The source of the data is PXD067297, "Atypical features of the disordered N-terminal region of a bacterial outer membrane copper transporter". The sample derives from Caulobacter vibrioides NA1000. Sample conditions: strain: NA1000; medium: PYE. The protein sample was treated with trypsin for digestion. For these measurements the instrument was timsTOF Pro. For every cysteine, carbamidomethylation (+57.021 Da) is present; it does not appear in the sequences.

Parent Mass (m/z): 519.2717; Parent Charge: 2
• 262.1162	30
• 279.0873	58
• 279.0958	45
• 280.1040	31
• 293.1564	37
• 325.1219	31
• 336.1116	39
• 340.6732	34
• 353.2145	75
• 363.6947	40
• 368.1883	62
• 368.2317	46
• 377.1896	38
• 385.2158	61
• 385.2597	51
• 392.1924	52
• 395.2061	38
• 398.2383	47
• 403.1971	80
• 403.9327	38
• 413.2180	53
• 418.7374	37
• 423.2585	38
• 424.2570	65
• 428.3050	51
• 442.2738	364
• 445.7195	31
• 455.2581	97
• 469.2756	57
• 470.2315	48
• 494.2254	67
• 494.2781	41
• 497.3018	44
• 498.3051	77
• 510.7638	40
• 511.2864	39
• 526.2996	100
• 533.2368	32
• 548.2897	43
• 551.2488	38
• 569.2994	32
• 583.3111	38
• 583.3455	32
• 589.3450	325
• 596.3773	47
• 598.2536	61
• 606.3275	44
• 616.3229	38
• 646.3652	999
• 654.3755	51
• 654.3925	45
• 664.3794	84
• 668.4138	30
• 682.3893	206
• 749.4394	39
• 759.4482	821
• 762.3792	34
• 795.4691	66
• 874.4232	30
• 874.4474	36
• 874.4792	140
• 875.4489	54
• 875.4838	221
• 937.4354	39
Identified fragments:
385.2597 y3
442.2738 y4
589.3450 y5
646.3652 y6
759.4482 y7
874.4792 y8
279.0958 b2
368.2317 y3-NH3
510.7638 precursor-NH3²⁺
262.1162 internal GFG
Top candidate: YDLGFGPIR
Confidence in the match: near certain
Next best: none in contention
Formula: C49H72N12O13
Calculated monoisotopic mass: 1036.5342 Da
Precursor error: -5.1 ppm
Intensity explained: 49%
Bond coverage: 6 of 8
From protein: Translocation and assembly module subunit TamA (CCNA_01675, A0A0H3C7Z3)
Protein's organism: Caulobacter vibrioides
Measured neutral mass: 1036.529 Da
Residues whose order the peaks leave open: P7-R9